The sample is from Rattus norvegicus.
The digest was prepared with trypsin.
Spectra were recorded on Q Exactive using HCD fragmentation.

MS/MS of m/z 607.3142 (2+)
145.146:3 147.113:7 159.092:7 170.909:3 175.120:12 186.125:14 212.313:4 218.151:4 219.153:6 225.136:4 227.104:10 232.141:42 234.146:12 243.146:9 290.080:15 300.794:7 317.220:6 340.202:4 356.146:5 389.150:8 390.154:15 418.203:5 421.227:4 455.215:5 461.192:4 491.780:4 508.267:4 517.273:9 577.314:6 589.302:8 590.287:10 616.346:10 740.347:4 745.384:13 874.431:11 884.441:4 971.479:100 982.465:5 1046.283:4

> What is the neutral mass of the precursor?
In daltons, 1212.614, from (m/z − 1.00728) × 2.

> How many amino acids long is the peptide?
Its length is 12 residues.

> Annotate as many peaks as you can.
175.120 [y1], 186.125 [internal-GK], 225.136 [b3-H2O], 227.104 [internal-PE], 232.141 [y2], 243.146 [b3], 340.202 [b4], 356.146 [internal-PEE], 418.203 [y4], 455.215 [internal-PEEV], 517.273 [y5], 616.346 [y6], 745.384 [y7], 874.431 [y8], 971.479 [y9], 982.465 [b10]

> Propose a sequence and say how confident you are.
GGKPEEVVADGR
Chance of being right: 99%

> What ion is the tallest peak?
Assignment for m/z 971.479: y9, i.e. the last 9 residues (PEEVVADGR), charge 1+.